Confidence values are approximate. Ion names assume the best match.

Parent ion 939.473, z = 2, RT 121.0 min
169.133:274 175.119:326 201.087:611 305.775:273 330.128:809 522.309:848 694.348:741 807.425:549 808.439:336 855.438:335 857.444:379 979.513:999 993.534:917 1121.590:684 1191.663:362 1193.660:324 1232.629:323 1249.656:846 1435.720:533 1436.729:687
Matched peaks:
ion	m/z
y1	175.119
y4	522.309
y6	694.348
y7	807.425
y9	993.534
y10	1121.590
y11	1249.656
y12	1435.720
b2	201.087
b3	330.128
y11-NH3	1232.629
y12 iso1	1436.729
Proposed peptide: AEEIWQQSVIGDYLAR
Chance of being right: 0.99
Explained intensity: 71%
Species: Homo sapiens

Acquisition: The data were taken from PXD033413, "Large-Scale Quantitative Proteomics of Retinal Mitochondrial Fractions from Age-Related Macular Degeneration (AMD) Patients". The specimen is from Homo sapiens. Conditions of this sample: material: retinal pigment epithelium, organelle-enriched fraction; clinical group: no AMD (Minnesota Grading System stage 1). Digestion enzyme: trypsin. These spectra were measured on Orbitrap Fusion Lumos.